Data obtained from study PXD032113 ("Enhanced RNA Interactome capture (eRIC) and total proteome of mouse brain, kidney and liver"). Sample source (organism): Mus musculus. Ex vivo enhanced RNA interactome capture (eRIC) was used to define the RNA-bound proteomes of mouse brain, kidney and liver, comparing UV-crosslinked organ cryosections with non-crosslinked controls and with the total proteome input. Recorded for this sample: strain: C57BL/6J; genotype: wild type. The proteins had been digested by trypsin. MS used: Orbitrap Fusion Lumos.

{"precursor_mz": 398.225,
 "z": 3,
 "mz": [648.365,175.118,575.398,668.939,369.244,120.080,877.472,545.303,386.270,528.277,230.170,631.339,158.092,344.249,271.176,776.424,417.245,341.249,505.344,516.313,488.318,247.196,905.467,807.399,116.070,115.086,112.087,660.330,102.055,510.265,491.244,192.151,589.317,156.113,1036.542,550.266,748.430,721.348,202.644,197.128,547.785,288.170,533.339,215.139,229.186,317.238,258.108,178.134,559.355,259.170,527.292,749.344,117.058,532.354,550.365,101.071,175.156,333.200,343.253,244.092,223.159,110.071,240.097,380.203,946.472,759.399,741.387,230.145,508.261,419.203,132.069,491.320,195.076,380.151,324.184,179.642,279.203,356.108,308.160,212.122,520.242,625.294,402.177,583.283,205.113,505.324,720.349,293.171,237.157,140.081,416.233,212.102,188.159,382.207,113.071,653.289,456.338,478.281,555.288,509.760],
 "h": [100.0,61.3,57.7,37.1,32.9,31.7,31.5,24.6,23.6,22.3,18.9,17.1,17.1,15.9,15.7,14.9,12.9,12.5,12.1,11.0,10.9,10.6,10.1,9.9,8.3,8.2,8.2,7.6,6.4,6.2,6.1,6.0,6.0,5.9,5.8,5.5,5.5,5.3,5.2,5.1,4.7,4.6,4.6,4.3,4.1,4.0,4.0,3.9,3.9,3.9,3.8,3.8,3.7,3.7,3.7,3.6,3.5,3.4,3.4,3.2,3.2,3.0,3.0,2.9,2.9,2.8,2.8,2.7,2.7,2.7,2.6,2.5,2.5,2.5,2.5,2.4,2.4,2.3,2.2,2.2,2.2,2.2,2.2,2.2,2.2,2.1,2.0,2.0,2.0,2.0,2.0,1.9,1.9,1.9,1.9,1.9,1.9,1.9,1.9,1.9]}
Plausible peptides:
  (tmt)-RFDQELR (99%)
Modifications: a TMT 6/10/11-plex tag on the N-terminus | Theoretical neutral mass: 1191.6563 Da | Cleavages seen: 6 of 6 | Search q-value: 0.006 | Residues the ladder does not order: none
Peak annotations: 101.071 (Imm-Q), 102.055 (Imm-E), 112.087 (Imm-R-NH3), 120.080 (Imm-F), 158.092 (y1-NH3+), 175.118 (y1+), 230.170 (whole tag), 240.097 (internal-QE-H2O), 244.092 (internal-DQ), 258.108 (internal-QE), 271.176 (y2-NH3+), 380.203 (b4-NH3++), 386.270 (b1+), 417.245 (y3+), 505.344 (a2+), 516.313 (b2-NH3+), 527.292 (y4-H2O+), 528.277 (y4-NH3+), 533.339 (b2+), 545.303 (y4+), 631.339 (b3-NH3+), 648.365 (b3+), 660.330 (y5+), 748.430 (a4+), 759.399 (b4-NH3+), 776.424 (b4+), 807.399 (y6+), 877.472 (a5+), 905.467 (b5+)